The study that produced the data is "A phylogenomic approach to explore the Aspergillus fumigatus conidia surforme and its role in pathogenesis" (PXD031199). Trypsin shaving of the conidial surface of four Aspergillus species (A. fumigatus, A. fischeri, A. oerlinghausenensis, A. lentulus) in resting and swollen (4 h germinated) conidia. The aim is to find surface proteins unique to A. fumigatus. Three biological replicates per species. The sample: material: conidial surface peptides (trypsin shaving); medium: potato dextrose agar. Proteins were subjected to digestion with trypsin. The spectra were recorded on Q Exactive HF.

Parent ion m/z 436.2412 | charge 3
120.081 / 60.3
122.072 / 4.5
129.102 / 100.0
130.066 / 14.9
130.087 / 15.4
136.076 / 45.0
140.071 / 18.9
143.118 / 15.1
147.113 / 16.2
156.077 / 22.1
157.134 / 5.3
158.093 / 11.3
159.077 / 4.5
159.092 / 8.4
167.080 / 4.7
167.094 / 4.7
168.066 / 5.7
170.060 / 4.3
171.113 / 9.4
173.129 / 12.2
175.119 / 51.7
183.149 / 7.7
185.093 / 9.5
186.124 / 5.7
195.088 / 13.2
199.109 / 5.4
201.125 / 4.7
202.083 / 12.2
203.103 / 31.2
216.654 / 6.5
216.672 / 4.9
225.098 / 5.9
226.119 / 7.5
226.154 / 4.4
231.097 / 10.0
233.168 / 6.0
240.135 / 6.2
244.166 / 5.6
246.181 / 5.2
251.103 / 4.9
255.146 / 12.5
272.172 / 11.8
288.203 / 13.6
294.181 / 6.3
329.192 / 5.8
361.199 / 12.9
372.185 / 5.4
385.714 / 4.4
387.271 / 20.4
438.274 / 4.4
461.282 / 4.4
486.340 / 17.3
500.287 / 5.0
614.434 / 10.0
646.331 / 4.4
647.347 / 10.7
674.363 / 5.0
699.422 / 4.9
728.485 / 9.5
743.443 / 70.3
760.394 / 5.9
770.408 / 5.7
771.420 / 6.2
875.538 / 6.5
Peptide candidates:
1. TESNFNKVVLR (confidence 99%)
Formula: C57H95N17O18
Calculated mass: 1305.7041 Da
Mass error: -1.8 ppm
Intensity explained: 29%
Backbone bonds with an ion: 8 of 10
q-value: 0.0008
Order taken from the database: T1-E2, S3-N4
Matched peaks:
  120.081 imm. F
  175.119 y1
  203.103 a2
  387.271 y3
  486.340 y4
  288.203 y2
  158.093 y1-NH3
  614.434 y5
  231.097 b2
  728.485 y6
  875.538 y7
  438.274 y7^2+